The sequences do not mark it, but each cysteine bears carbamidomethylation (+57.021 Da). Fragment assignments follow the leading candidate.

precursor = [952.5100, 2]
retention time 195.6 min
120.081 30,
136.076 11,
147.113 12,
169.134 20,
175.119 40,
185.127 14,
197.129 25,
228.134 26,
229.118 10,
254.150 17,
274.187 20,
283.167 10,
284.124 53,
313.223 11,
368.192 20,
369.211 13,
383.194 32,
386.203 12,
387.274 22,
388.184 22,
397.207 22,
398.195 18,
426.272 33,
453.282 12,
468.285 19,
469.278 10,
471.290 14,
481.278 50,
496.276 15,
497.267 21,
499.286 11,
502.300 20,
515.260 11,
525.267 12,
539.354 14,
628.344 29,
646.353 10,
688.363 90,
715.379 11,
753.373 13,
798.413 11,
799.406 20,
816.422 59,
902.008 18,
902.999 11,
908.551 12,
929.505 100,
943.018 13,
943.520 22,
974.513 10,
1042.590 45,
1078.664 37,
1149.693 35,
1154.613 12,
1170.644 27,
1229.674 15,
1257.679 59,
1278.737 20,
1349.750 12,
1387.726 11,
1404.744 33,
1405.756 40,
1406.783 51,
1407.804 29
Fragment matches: 175.12 y1, 274.19 y2, 387.27 y3, 502.30 y4, 688.36 y6, 816.42 y7, 929.51 y8, 1042.59 y9, 1170.64 y10, 1257.68 y11, 1404.74 y12, 386.20 b5, 499.29 b6, 646.35 b7, 798.41 y7-H2O, 1387.73 y12-NH3, 254.15 b3-H2O, 368.19 b5-H2O, 481.28 b6-H2O, 628.34 b7-H2O, 715.38 b8-H2O, 471.29 a6, 943.02 p-H2O 2+, 228.13 internal-LGG, 229.12 internal-DI, 120.08 Imm-F, 943.52 p-H2O 2+ isotope, 1405.76 y12 isotope
Candidate: GTLGGLFSQILQGEDIVR as its M+1 isotope
Reliability: highly likely, 90%
Calculated mass: 1902.0211 Da
Bond coverage: 12 of 17
Neutral mass: 1903.005 Da (M+1 peak)

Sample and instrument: The biological material was derived from Homo sapiens. Recorded for this sample: material: prostate tissue, FFPE radical prostatectomy; method: Super-SILAC spike-in standard, Q Exactive; extract: whole cell protein extract, FASP digest, SAX fractionation. Proteolysis was carried out with trypsin. How were the ions fragmented? By HCD.